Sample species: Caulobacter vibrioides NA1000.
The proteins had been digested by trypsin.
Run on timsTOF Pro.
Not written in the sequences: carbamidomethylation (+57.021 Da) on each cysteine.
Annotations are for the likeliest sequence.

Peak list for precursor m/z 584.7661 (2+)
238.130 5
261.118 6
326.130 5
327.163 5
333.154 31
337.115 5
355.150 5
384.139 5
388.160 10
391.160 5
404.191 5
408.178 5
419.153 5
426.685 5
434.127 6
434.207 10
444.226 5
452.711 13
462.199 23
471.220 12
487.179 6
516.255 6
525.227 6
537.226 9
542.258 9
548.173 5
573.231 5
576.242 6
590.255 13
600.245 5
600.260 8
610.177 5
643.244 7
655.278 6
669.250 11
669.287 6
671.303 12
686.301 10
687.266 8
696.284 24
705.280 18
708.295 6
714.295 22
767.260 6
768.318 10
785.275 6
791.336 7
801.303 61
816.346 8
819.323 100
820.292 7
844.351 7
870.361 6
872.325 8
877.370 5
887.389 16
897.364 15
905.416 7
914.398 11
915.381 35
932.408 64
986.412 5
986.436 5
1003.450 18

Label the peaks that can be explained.
m/z 333.154: b3
m/z 391.160: int FNE
m/z 462.199: b4
m/z 471.220: int QDNI
m/z 487.179: int NEQD
m/z 573.231: b5-NH3
m/z 590.255: b5
m/z 687.266: b6-H2O
m/z 705.280: b6
m/z 819.323: b7
m/z 914.398: b8-H2O
m/z 915.381: b8-NH3
m/z 932.408: b8
m/z 986.412: b9-NH3
m/z 1003.450: b9

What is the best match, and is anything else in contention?
1. AFNEQDNIAF: 0.99

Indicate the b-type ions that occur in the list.
b3, b4, b5, b6, b7, b8 and b9.